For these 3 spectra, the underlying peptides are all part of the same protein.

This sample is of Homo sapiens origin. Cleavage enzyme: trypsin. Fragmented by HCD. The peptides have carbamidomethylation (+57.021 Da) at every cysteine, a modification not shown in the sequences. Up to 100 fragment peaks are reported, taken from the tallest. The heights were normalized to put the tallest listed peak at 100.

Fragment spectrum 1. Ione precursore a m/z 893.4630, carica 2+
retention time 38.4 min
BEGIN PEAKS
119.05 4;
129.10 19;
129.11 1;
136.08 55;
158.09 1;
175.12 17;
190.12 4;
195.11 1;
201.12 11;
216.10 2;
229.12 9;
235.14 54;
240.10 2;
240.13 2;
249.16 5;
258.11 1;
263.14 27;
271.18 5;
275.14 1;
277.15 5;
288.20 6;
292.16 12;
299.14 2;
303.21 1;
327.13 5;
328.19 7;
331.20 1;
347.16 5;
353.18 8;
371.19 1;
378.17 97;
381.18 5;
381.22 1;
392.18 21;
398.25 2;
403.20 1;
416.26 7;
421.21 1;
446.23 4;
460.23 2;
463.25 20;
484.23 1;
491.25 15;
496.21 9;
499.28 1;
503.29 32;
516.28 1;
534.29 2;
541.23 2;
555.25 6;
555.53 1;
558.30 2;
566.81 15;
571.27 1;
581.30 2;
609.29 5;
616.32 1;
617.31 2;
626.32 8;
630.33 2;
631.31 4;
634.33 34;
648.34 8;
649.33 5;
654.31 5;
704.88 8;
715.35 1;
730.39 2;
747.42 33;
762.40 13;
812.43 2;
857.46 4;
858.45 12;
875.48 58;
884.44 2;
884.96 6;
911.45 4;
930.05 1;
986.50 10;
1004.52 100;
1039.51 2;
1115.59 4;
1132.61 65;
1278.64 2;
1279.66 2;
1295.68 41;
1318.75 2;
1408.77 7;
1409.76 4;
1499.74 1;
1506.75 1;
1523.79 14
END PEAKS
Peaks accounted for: 175.12 is y1, 288.20 is y2, 416.26 is y3, 503.29 is y4, 634.33 is y5, 747.42 is y6, 875.48 is y7, 1004.52 is y8, 1132.61 is y9, 566.81 is y9++, 1295.68 is y10, 648.34 is y10++, 1408.77 is y11, 704.88 is y11++, 1523.79 is y12, 762.40 is y12++, 263.14 is b2, 378.17 is b3, 491.25 is b4, 654.31 is b5, 911.45 is b7, 1039.51 is b8, 158.09 is y1-NH3, 271.18 is y2-NH3, 398.25 is y3-H2O, 616.32 is y5-H2O, 617.31 is y5-NH3, 730.39 is y6-NH3, 857.46 is y7-H2O, 858.45 is y7-NH3, 986.50 is y8-H2O, 1115.59 is y9-NH3, 558.30 is y9-NH3++, 235.14 is a2, 463.25 is a4, 626.32 is a5, 884.96 is parent-NH3++, 201.12 is internal DL-CO, 216.10 is internal SQ, 229.12 is internal DL, 240.10 is internal EQ-H2O, 249.16 is internal LY-CO, 258.11 is internal EQ, 277.15 is internal LY, 292.16 is internal YK, 328.19 is internal VDL, 392.18 is internal DLY, 403.20 is internal YKE-H2O, 421.21 is internal YKE, 534.29 is internal LYKE, 136.08 is immonium Y
Rank 1: YVDLYKEQLMSQIR
Confidence: 99%
Next best: -

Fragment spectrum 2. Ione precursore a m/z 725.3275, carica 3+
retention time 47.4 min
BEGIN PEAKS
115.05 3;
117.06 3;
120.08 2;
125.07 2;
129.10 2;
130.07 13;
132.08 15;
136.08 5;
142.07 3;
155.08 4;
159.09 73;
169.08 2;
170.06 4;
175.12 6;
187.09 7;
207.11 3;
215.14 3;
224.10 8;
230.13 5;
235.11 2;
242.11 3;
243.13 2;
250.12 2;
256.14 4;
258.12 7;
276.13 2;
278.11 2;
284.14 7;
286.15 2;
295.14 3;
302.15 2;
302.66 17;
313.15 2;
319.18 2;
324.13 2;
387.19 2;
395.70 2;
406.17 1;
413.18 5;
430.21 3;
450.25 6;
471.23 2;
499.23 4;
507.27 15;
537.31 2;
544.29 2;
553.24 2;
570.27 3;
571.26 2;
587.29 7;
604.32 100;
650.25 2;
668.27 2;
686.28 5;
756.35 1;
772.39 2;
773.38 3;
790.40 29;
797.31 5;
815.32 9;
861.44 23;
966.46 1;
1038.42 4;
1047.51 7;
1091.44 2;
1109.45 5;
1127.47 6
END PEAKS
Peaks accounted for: 175.12 is y1, 450.25 is y3, 507.27 is y4, 604.32 is y5, 302.66 is y5++, 790.40 is y6, 395.70 is y6++, 861.44 is y7, 1047.51 is y8, 284.14 is b2, 413.18 is b3, 571.26 is b5, 686.28 is b6, 815.32 is b7, 1127.47 is b11, 286.15 is y2-NH3, 587.29 is y5-NH3, 773.38 is y6-NH3, 387.19 is y6-NH3++, 553.24 is b5-H2O, 668.27 is b6-H2O, 797.31 is b7-H2O, 1038.42 is b10-H2O, 1109.45 is b11-H2O, 256.14 is a2, 155.08 is internal PG, 224.10 is internal PGS-H2O, 230.13 is internal AW-CO, 242.11 is internal PGS, 258.12 is internal AW, 276.13 is internal FQ, 302.15 is internal PGF, 313.15 is internal PGSA, 430.21 is internal PGFQ, 499.23 is internal PGSAW, 570.27 is internal PGSAWA, 120.08 is immonium F, 159.09 is immonium W
Rank 1: PWEGTDEPGSAWAWPGFQR
Confidence: 99%
Next best: -

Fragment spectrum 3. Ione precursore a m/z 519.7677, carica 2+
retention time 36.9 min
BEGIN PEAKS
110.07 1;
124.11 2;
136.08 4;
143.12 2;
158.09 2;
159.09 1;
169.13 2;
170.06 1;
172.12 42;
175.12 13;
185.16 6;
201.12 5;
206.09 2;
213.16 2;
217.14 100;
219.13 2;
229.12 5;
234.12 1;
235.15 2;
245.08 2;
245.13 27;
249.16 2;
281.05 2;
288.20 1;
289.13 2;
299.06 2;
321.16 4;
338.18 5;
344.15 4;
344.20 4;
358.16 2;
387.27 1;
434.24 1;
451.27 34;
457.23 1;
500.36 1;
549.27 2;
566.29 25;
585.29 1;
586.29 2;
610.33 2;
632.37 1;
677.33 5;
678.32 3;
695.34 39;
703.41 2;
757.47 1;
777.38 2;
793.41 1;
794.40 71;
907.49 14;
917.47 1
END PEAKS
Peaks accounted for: 175.12 is y1, 338.18 is y2, 451.27 is y3, 566.29 is y4, 695.34 is y5, 794.40 is y6, 907.49 is y7, 245.13 is b2, 344.20 is b3, 158.09 is y1-NH3, 321.16 is y2-NH3, 434.24 is y3-NH3, 549.27 is y4-NH3, 677.33 is y5-H2O, 777.38 is y6-NH3, 217.14 is a2, 185.16 is internal LV-CO, 201.12 is internal VE-CO, 213.16 is internal LV, 229.12 is internal VE, 245.08 is internal EN(+0.98), 344.15 is internal VEN(+0.98), 358.16 is internal EN(+0.98)L, 457.23 is internal LVEN(+0.98), 136.08 is immonium Y
Rank 1: MLVEN(+0.98)LYR
Confidence: 99%
Next best: -

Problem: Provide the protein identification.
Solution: Torsin-3A (TOR3A, Q9H497).

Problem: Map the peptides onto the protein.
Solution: PWEGTDEPGSAWAWPGFQR (29-47), MLVENLYR (179-186), YVDLYKEQLMSQIR (208-221).

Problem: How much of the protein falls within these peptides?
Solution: 41 of 397 residues (10%).